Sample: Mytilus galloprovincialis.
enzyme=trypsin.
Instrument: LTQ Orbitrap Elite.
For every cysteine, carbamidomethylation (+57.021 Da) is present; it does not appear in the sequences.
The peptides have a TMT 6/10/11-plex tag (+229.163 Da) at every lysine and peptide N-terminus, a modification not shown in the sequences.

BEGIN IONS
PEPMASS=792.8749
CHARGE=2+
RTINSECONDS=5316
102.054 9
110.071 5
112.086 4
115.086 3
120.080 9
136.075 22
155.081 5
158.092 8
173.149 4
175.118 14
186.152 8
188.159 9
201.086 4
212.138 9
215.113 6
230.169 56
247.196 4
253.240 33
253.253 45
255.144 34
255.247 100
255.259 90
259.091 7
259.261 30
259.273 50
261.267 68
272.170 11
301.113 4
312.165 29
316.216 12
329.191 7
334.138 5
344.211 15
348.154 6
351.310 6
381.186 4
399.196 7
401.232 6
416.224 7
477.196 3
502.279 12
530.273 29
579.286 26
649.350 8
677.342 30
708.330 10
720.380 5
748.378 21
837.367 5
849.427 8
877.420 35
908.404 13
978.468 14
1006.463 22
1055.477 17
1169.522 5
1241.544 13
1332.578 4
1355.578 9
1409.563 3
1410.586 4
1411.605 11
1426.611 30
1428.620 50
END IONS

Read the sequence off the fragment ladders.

The precursor ion (m/z 792.8749, charge 2+) has a neutral mass of 1583.735 Da.

y ladder, read from the C-terminal end, beginning with water plus a proton (19.018):
y1 175.118: +156.100 = R
y2 272.170: +97.052 = P
y3 329.191: +57.021 = G
y4 416.224: +87.033 = S
y5 579.286: +163.062 = Y
y6 708.330: +129.044 = E
y7 837.367: +129.037 = E
y8 908.404: +71.037 = A
y9 1055.477: +147.073 = F
y(n) 1241.544: +186.067 = possibly W, or A + D, or E + G (order not shown)
Mass difference, last y ion to MH+: 343.20 = N with the terminal +229.16

b series, reading in from the N-terminus, initial value a proton (1.007):
b1 344.211: +343.204 = N with the terminal +229.16
b2 401.232: +57.021 = G
b3 530.273: +129.041 = E
b4 677.342: +147.069 = F
b5 748.378: +71.036 = A
b6 877.420: +129.042 = E
b7 1006.463: +129.043 = E
b8 1169.522: +163.059 = Y

Assigned peptide NGEFAEEYSGPR, theoretical mass 1583.742 Da.

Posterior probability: 0.99
Peak identities:
175.118 y1
272.170 y2
329.191 y3
416.224 y4
579.286 y5
708.330 y6
837.367 y7
908.404 y8
1055.477 y9
1241.544 y11
344.211 b1
401.232 b2
530.273 b3
677.342 b4
748.378 b5
877.420 b6
1006.463 b7
1169.522 b8
158.092 y1-NH3
255.144 y2-NH3
312.165 y3-NH3
399.196 y4-NH3
316.216 a1
502.279 a3
649.350 a4
720.380 a5
849.427 a6
978.468 a7
334.138 GEF internal
348.154 EFA internal
477.196 EFAE internal
102.054 immonium E
112.086 immonium R-NH3
120.080 immonium F
136.075 immonium Y
230.169 whole tag